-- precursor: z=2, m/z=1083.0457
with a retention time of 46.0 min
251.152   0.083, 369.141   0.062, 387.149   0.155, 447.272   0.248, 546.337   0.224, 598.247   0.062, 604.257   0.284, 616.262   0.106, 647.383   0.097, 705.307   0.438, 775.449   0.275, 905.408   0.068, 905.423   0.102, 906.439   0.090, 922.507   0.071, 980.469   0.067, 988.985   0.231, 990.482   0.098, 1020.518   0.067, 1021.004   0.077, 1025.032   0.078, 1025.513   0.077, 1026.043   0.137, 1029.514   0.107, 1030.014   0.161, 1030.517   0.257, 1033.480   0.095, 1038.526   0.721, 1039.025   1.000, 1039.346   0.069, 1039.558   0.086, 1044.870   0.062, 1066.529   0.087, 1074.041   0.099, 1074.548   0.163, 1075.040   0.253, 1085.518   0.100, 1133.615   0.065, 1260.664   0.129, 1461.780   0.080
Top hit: HIPVVTQGSNVQSLTQDDGVA
Posterior probability: 99%
Calculated monoisotopic mass: 2164.0760 Da
Precursor error: +0.4 ppm
Cleavages seen: 11 of 20
Protein match: Complement C3 (C3, Q2UVX4)
Position in protein: 385-405
Peptide ends: one end was not made by the enzyme
What each peak is: 604.257 y6; 705.307 y7; 905.423 y9; 1033.480 y10; 251.152 b2; 447.272 b4; 546.337 b5; 647.383 b6; 775.449 b7; 1260.664 b12; 988.985 b19++; 1038.526 b20++; 980.469 b19-NH3++; 1029.514 b20-H2O++; 1030.014 b20-NH3++; 1074.041 p-H2O++; 1074.548 p-NH3++; 387.149 internal-DDGV; 1030.517 b20-NH3++ isotope; 1039.025 b20++ isotope; 1075.040 p-NH3++ isotope

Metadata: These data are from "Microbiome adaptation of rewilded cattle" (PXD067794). The sample was prepared from Bos taurus. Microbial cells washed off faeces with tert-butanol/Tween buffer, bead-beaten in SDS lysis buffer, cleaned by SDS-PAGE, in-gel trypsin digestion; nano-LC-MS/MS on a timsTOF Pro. Sample conditions: material: feces; setting: rewilded free-ranging herd, forest and coastal foraging; extract: microbial cell protein, in-gel tryptic digest. Digestion was done with trypsin. MS used: timsTOF Pro.